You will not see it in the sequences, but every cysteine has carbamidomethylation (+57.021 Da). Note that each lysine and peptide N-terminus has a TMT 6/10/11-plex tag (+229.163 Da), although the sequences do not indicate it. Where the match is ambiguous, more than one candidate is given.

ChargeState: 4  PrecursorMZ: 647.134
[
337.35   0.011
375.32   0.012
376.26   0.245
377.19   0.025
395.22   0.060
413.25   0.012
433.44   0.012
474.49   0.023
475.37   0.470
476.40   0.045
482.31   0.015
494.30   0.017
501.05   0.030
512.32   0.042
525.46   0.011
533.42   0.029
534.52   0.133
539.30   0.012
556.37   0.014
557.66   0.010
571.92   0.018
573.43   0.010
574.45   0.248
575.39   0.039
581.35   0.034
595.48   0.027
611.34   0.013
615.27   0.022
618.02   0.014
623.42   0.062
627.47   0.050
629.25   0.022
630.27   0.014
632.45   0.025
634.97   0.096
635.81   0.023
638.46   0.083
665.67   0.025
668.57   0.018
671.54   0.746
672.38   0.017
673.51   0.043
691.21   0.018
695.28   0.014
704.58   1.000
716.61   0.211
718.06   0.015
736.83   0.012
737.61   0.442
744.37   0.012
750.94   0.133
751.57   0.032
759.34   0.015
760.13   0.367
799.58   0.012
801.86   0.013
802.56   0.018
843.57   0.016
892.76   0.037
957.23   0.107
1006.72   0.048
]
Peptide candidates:
- KLEEGGPVYSPPAEVVVK, probability 0.90
Formula: C111[13C]12H200N23[15N]3O33
Intensity explained: 42%
Bonds covered: 8 of 17
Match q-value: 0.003
Species: Homo sapiens
Order not shown by the fragments: K1-V8, P11-A13
Peak labels:
475.37: y2
760.13: b10 2+
574.45: y3
376.26: y1
716.61: b9 2+
534.52: y8 2+
750.94: b10-H2O 2+
957.23: b14 2+
634.97: b8 2+
1006.72: b15 2+
476.40: y2 M+1
673.51: y4
575.39: y3 M+1
892.76: b13 2+
377.19: y1 M+1

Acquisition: The analysed material came from Homo sapiens. Sample conditions: run type: fraction series; strain: Jurkat; material: cells; health: T-cell acute lymphoblastic leukemia cell line; time: 4 hours; tmt channels: vehicle (DMSO) x3, ALV1 1 µM, ALV2 1 µM; fraction: 24. For digestion, trypsin was used. Spectra from Orbitrap Fusion Lumos, fragmentation method CID. Fragments were measured at unit resolution, so match them within 0.5 m/z.